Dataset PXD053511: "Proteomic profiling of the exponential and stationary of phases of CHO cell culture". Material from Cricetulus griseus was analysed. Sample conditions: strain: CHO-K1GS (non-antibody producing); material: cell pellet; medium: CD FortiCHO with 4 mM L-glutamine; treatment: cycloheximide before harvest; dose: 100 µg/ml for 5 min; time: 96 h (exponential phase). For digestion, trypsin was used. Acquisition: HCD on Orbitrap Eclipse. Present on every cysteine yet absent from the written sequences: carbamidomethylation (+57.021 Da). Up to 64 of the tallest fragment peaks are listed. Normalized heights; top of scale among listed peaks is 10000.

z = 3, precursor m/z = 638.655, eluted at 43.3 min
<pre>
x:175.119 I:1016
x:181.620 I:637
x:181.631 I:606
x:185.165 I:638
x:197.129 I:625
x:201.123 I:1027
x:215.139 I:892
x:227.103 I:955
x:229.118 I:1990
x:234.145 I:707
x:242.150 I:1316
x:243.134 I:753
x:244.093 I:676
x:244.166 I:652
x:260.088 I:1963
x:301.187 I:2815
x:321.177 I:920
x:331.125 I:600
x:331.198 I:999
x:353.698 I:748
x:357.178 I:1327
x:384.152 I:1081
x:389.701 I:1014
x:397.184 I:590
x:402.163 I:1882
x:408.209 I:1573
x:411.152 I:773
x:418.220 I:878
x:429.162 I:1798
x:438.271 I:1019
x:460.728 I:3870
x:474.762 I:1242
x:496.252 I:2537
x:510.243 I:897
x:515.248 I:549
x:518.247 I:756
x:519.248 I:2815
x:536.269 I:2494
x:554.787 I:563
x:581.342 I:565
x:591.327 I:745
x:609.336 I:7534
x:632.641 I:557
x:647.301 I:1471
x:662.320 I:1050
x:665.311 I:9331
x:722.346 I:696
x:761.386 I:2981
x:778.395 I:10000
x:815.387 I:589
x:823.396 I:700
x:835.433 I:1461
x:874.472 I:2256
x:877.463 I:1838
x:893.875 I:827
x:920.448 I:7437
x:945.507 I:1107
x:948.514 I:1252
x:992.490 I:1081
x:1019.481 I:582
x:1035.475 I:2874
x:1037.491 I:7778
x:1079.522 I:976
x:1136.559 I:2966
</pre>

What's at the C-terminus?
It is lysine (K).

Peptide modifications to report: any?
No, none.

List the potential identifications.
  TGTHVLPESDVIEQSSSK (high)

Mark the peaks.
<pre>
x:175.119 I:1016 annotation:n/a
x:181.620 I:637 annotation:n/a
x:181.631 I:606 annotation:n/a
x:185.165 I:638 annotation:n/a
x:197.129 I:625 annotation:n/a
x:201.123 I:1027 annotation:n/a
x:215.139 I:892 annotation:internal IE-CO
x:227.103 I:955 annotation:internal PE
x:229.118 I:1990 annotation:n/a
x:234.145 I:707 annotation:y2
x:242.150 I:1316 annotation:n/a
x:243.134 I:753 annotation:internal IE
x:244.093 I:676 annotation:n/a
x:244.166 I:652 annotation:n/a
x:260.088 I:1963 annotation:n/a
x:301.187 I:2815 annotation:n/a
x:321.177 I:920 annotation:y3
x:331.125 I:600 annotation:n/a
x:331.198 I:999 annotation:n/a
x:353.698 I:748 annotation:b7 2+
x:357.178 I:1327 annotation:n/a
x:384.152 I:1081 annotation:n/a
x:389.701 I:1014 annotation:y7 2+
x:397.184 I:590 annotation:b4
x:402.163 I:1882 annotation:n/a
x:408.209 I:1573 annotation:y4
x:411.152 I:773 annotation:n/a
x:418.220 I:878 annotation:b8 2+
x:429.162 I:1798 annotation:internal PESD
x:438.271 I:1019 annotation:n/a
x:460.728 I:3870 annotation:n/a
x:474.762 I:1242 annotation:n/a
x:496.252 I:2537 annotation:b5
x:510.243 I:897 annotation:b10-H2O 2+
x:515.248 I:549 annotation:n/a
x:518.247 I:756 annotation:n/a
x:519.248 I:2815 annotation:b10 2+
x:536.269 I:2494 annotation:y5
x:554.787 I:563 annotation:n/a
x:581.342 I:565 annotation:a6
x:591.327 I:745 annotation:b6-H2O
x:609.336 I:7534 annotation:b6
x:632.641 I:557 annotation:n/a
x:647.301 I:1471 annotation:y6-H2O
x:662.320 I:1050 annotation:n/a
x:665.311 I:9331 annotation:y6
x:722.346 I:696 annotation:n/a
x:761.386 I:2981 annotation:n/a
x:778.395 I:10000 annotation:y7
x:815.387 I:589 annotation:n/a
x:823.396 I:700 annotation:n/a
x:835.433 I:1461 annotation:b8
x:874.472 I:2256 annotation:n/a
x:877.463 I:1838 annotation:y8
x:893.875 I:827 annotation:n/a
x:920.448 I:7437 annotation:n/a
x:945.507 I:1107 annotation:n/a
x:948.514 I:1252 annotation:n/a
x:992.490 I:1081 annotation:y9
x:1019.481 I:582 annotation:b10-H2O
x:1035.475 I:2874 annotation:n/a
x:1037.491 I:7778 annotation:b10
x:1079.522 I:976 annotation:y10
x:1136.559 I:2966 annotation:b11
</pre>

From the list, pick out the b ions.
b4, b5, b6, b7, b8, b10 and b11.